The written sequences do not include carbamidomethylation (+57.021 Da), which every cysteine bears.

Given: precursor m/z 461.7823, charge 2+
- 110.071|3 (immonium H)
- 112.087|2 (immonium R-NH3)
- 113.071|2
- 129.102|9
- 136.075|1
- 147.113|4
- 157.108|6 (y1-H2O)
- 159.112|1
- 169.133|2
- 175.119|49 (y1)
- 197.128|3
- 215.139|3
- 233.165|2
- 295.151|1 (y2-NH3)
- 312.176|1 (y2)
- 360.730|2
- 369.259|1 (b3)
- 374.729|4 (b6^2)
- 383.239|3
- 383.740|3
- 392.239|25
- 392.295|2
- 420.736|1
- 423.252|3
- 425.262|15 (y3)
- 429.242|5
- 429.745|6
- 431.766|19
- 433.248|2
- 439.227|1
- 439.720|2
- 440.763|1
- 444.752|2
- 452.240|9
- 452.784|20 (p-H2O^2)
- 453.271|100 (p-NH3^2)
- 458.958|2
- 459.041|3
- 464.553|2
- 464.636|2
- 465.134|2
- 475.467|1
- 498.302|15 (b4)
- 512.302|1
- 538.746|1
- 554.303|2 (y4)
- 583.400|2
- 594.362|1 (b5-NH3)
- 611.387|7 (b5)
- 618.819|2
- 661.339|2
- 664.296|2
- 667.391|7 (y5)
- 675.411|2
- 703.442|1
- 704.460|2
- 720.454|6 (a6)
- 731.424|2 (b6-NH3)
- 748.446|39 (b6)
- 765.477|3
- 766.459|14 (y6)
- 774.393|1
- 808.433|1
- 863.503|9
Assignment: RVLELHR
Confidence: near certain, 99%
PTMs: none
Formula: C40H71N15O10
Monoisotopic mass: 921.5508 Da
Precursor mass error: -0.9 ppm
Bond coverage: 6 of 6
Order taken from the database: none

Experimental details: These are HCD spectra. Sample: chemically synthesised peptides.